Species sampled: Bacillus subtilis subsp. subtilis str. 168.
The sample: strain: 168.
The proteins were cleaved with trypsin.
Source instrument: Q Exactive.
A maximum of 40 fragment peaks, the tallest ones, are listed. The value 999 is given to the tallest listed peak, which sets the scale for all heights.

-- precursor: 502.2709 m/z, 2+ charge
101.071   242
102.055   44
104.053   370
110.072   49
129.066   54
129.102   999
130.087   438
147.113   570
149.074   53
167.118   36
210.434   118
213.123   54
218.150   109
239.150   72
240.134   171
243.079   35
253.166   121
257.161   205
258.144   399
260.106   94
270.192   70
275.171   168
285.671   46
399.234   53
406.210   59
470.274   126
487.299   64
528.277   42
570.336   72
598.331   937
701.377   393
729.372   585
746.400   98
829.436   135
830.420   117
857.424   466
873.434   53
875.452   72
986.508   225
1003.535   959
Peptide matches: {"IREAQMQK": "99%"}
Elemental formula: C41H74N14O13S
Theoretical neutral mass: 1002.5280 Da
Precursor error: -0.8 ppm
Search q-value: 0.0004
Labelled peaks:
147.113	y1
275.171	y2
406.210	y3
270.192	b2
399.234	b3
470.274	b4
598.331	b5
729.372	b6
857.424	b7
129.102	y1-H2O
130.087	y1-NH3
257.161	y2-H2O
258.144	y2-NH3
873.434	y7-NH3
253.166	b2-NH3
570.336	a5
701.377	a6
829.436	a7
1003.535	parent
260.106	QM internal
101.071	Q immonium
102.055	E immonium
104.053	M immonium